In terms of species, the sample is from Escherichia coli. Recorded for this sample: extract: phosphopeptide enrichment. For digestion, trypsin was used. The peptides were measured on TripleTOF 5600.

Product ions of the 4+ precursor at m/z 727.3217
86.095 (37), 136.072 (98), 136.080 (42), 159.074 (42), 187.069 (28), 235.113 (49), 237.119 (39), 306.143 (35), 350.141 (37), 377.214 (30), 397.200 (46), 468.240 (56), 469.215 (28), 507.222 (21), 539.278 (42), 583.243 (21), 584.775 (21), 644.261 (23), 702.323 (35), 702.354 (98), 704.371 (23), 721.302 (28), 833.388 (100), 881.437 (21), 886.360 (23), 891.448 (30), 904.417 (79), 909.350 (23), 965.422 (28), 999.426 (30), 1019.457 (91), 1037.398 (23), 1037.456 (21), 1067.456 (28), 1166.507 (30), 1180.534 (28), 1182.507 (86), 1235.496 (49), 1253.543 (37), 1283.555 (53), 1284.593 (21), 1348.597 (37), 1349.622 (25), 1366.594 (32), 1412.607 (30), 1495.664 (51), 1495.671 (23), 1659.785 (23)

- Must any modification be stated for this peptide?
  No modification to report.

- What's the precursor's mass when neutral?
  Using (m/z − 1.00728) × 4, the mass is 2905.258 Da.

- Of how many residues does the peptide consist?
  Residues: 25.

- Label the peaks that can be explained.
  y7 833.388
y6 702.354
y9 1019.457
y10 1182.507
y8 904.417
y4 468.240
y11 1283.555
b11-H2O 1235.496
y5 539.278
a2 159.074
b3 350.141
immonium L/I 86.095
b12-H2O 1348.597
int. YAA 306.143
b12 1366.594
y17²⁺ 999.426
y12 1412.607
b6 721.302
b2 187.069
y10-NH3²⁺ 583.243
b18²⁺ 1037.456

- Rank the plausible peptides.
  DAYSFHTSQESLQETYDAMYAAYSK
How sure: very strong
Alternatives: none close

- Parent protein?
  Proline--tRNA ligase (proS, Q8X8W2), residues 159 to 183.

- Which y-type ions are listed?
  y4, y5, y6, y7, y8, y9, y10, y11, y12 and y17.